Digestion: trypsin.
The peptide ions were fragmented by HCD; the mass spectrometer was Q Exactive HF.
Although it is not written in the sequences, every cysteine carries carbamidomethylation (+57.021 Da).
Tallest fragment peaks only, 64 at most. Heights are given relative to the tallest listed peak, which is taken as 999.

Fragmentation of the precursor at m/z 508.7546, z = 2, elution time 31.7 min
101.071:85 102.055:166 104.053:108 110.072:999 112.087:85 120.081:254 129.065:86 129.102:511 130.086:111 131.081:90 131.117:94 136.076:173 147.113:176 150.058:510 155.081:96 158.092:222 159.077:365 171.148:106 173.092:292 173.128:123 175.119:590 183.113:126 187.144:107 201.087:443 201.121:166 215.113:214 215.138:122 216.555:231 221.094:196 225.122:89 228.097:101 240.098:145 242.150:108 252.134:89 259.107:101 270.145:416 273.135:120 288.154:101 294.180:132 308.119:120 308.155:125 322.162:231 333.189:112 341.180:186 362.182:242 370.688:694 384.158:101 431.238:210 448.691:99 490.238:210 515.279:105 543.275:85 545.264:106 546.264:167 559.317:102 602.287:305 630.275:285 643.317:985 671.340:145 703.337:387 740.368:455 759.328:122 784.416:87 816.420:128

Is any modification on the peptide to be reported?
No.

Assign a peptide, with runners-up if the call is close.
AEITGPDGTR (prob. 0.99)

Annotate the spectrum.
102.055: imm E, 112.087: imm R-NH3, 158.092: y1-NH3, 173.092: a2, 175.119: y1, 201.087: b2, 273.135: y5++, 333.189: y3, 545.264: y5, 602.287: y6, 703.337: y7, 816.420: y8

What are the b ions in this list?
b2.

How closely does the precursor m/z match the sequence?
The expected m/z is 508.7540, making the error +1.2 ppm.

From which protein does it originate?
Tripartite motif-containing protein 3 (TRIM3, O75382), residues 364 to 373.